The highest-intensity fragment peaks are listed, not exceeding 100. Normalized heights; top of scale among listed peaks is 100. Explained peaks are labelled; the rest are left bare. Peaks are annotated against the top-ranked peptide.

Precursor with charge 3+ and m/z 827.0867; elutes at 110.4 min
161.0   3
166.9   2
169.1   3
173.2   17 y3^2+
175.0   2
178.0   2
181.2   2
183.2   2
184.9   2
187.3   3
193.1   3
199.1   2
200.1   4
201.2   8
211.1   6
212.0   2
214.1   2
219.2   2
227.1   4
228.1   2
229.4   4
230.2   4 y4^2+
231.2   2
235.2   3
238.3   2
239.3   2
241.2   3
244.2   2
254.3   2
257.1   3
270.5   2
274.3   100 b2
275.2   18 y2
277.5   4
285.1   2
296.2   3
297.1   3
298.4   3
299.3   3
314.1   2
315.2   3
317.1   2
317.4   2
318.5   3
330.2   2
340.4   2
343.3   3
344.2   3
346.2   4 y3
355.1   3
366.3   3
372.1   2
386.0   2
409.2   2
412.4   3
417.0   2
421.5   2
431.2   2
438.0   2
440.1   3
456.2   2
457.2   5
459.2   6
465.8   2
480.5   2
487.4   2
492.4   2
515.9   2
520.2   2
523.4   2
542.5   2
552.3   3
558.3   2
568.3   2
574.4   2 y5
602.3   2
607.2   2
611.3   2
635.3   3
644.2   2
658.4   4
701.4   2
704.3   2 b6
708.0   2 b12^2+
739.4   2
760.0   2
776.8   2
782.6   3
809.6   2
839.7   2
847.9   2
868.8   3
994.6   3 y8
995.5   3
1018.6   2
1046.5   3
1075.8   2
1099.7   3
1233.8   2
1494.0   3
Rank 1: C(+57.02)LDLDSIIAE(+57.02)VKAQYEDIAQK (very low, 30%); alternatively C(+57.02)LDLDSIIAEVK(+57.02)AQYEDIAQK (very low, 20%); alternatively C(+57.02)LDLDSIIAEVKAQYE(+57.02)DIAQK (very low, 15%); alternatively something unlisted (very low, 35%)
The doubt is over which residue is modified.

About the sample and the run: For digestion, trypsin was used. MS2 fragmentation method: HCD. The fragment scans are low resolution (about ±0.5 m/z).